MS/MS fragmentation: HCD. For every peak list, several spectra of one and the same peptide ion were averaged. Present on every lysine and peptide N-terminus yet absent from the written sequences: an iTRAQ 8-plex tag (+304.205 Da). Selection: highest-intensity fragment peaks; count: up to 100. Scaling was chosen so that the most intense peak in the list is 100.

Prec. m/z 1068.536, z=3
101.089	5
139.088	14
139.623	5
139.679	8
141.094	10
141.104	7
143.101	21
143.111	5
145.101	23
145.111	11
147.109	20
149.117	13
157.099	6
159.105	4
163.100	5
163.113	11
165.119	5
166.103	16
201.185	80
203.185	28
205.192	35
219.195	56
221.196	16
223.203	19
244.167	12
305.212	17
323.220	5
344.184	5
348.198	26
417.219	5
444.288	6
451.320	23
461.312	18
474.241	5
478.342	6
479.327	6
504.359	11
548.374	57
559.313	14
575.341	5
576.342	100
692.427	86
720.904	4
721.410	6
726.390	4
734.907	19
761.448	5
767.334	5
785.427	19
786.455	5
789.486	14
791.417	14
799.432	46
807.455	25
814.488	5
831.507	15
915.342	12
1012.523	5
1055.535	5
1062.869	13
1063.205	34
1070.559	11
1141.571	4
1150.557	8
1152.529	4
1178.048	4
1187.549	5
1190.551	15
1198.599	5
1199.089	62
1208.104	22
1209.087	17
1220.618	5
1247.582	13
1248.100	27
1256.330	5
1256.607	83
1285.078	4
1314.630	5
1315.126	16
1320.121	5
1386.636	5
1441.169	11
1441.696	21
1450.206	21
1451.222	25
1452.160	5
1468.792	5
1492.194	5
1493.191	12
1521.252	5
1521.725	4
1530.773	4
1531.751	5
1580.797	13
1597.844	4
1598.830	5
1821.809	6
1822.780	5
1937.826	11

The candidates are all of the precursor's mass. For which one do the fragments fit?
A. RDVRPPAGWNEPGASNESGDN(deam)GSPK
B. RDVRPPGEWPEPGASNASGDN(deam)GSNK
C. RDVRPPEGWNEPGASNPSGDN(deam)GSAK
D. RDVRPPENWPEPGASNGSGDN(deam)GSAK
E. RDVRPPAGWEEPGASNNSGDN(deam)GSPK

E: RDVRPPAGWEEPGASNNSGDN(deam)GSPK. b and y ions with a match: 12 for A, 9 for B, 5 for C, 5 for D and 16 for E.

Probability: 99%
Fragment matches: 576.342 [b2], 692.427 [y4], 1256.607 [b21++], 1199.089 [b20++], 548.374 [y2], 799.432 [b11++], 1063.205 [precursor-NH3+++ isotope], 1248.100 [b21-NH3++], 807.455 [y5], 451.320 [y1], 734.907 [b10++], 461.312 [b1], 305.212 [tag ion], 1315.126 [y23++ isotope], 831.507 [b4], 1190.551 [b20-NH3++], 559.313 [b2-NH3], 1247.582 [b21-H2O++], 1062.869 [precursor-NH3+++], 1580.797 [b11-NH3], 1320.121 [b23-NH3++], 1314.630 [y23++], 1468.792 [b10], 1012.523 [b16++], 814.488 [b4-NH3], 1598.830 [b11 isotope], 1597.844 [b11], 1141.571 [b19++], 726.390 [b10-NH3++], 1178.048 [y21-H2O++]